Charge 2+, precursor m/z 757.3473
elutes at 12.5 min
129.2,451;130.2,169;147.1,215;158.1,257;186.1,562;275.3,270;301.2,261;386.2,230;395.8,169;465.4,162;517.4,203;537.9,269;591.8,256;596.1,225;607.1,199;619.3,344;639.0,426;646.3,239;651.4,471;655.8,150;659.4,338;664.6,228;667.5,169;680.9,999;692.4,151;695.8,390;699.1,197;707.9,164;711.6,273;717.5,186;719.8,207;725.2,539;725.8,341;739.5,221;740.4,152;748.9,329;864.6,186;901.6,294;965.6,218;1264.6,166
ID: NADTM(ox)TM(ox)AEIEKK (near certain)
Modifications: oxidation on M5 and oxidation on M7 | Theoretical neutral mass: 1512.6800 Da | Error: +0.0 ppm | From protein: Dihydrolipoyllysine-residue succinyltransferase component of 2-oxoglutarate dehydrogenase complex (sucB, P57389) | Location: 301-313 | Observed mass: 1512.680 Da | Order not shown by the fragments: N1-A2, T4-M5, I10-E11
Identified fragments:
147.1	y1
275.3	y2
517.4	y4
646.3	y5
717.5	y6
864.6	y7
965.6	y8
186.1	b2
301.2	b3
129.2	y1-H2O
386.2	y3-H2O
655.8	y11-H2O++
158.1	a2

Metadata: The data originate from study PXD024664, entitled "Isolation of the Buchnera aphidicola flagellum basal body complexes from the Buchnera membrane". Species of origin: Buchnera aphidicola str. APS (Acyrthosiphon pisum). Digestion protease: trypsin. Instrument for these spectra: Orbitrap Fusion. Low-resolution MS/MS; allow 0.5 m/z on fragment masses.